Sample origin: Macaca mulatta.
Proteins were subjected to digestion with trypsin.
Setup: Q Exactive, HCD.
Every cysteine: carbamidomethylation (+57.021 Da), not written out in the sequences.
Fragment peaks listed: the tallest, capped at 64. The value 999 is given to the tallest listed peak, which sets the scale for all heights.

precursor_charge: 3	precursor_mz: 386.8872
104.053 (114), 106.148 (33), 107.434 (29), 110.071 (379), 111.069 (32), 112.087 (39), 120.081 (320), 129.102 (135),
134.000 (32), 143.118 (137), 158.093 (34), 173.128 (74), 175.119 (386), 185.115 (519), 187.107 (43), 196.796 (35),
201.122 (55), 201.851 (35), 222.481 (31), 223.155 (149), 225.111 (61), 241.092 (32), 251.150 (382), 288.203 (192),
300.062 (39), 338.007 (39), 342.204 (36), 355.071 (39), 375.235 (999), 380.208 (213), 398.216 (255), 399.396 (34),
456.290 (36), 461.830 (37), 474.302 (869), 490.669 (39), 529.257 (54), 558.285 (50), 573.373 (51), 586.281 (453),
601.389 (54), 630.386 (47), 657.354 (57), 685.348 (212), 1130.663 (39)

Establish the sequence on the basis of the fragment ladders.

Precursor m/z 386.8872, charge 3+, neutral mass 1157.640 Da.

y series, C-terminal end first, starting from the mass of water plus a proton (19.018):
y1 175.119: +156.101 = R
y2 288.203: +113.084 = L/I
y3 375.235: +87.032 = S
y4 474.302: +99.067 = V
y5 573.373: +99.071 = V
y6 630.386: +57.013 = G
Step from the final y ion to the whole peptide (MH+): 528.26 = a gap of unknown composition

b fragments, read from the N-terminus, starting with one proton (1.007):
b2 251.150: +250.143 = perhaps H + L/I (order unknown)
b3 398.216: +147.066 = F
b4 529.257: +131.041 = M
b5 586.281: +57.024 = G
b6 685.348: +99.067 = V

Together the steps give [250.143 Da]FMGVVSLR, with each open stretch written as its mass. Each L may be isoleucine.

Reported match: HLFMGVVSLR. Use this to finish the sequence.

- HL: calculated 250.143, observed 250.143
Its calculated mass is 1157.638 Da, and the precursor gives 1157.640.

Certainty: 99%
Fragment matches: 104.053 -> immonium M, 110.071 -> immonium H, 112.087 -> immonium R-NH3, 120.081 -> immonium F, 158.093 -> y1-NH3, 173.128 -> internal SL-CO, 175.119 -> y1, 187.107 -> internal VS, 201.122 -> internal SL, 223.155 -> a2, 251.150 -> b2, 288.203 -> y2, 375.235 -> y3, 380.208 -> b3-H2O, 398.216 -> b3, 456.290 -> y4-H2O, 474.302 -> y4, 529.257 -> b4, 558.285 -> a5, 573.373 -> y5, 586.281 -> b5, 630.386 -> y6, 657.354 -> a6, 685.348 -> b6